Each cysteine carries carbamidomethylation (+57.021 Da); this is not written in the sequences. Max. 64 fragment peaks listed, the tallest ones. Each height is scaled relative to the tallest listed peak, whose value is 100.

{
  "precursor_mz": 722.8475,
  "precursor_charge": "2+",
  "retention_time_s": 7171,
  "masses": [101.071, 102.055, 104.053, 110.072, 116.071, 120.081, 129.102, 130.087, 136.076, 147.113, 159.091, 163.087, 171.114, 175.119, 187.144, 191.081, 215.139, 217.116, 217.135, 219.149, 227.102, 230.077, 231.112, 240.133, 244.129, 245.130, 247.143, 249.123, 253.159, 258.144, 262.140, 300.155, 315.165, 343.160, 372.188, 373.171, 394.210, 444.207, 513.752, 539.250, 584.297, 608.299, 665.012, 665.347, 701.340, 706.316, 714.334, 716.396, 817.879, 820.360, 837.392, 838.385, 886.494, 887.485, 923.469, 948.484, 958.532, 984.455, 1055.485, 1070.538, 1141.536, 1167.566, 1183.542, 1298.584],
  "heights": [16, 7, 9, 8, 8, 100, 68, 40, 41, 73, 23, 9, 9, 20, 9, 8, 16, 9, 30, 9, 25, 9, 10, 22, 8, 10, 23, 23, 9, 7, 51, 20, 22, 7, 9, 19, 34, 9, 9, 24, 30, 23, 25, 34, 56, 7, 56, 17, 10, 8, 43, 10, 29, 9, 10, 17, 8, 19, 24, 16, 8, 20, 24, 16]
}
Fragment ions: 147.113 y_1 +K | 262.140 y_2 +D | 608.299 y_5 +FAQ | 513.752 y_8++ +RFD | 1141.536 y_9 +D | 191.081 b_1 +(carb)-F | 837.392 b_6 | 984.455 b_7 +F | 1055.485 b_8 +A | 1183.542 b_9 +Q | 1298.584 b_10 +D | 129.102 y_1-H2O | 130.087 y_1-NH3 | 244.129 y_2-H2O | 372.188 y_3-H2O | 373.171 y_3-NH3 | 444.207 y_4-NH3 | 706.316 y_6-NH3 | 820.360 b_6-NH3 | 163.087 a_1 | 714.334 p-NH3++ | 101.071 immonium Q | 120.081 immonium F
Candidate: (carb)-FLDRFDFAQDK (prob. 0.85); alternatively something unlisted (prob. 0.15)
Chemical formula: C66H93N17O20
Intensity explained: 47%
Bonds covered: 8 of 10
Taxon: Nematostella vectensis
Measured neutral mass: 1443.680 Da
Order taken from the database: R4-D6

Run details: The sample was prepared from Nematostella vectensis. The digestion used trypsin. Instrument: Q Exactive; fragmentation: HCD.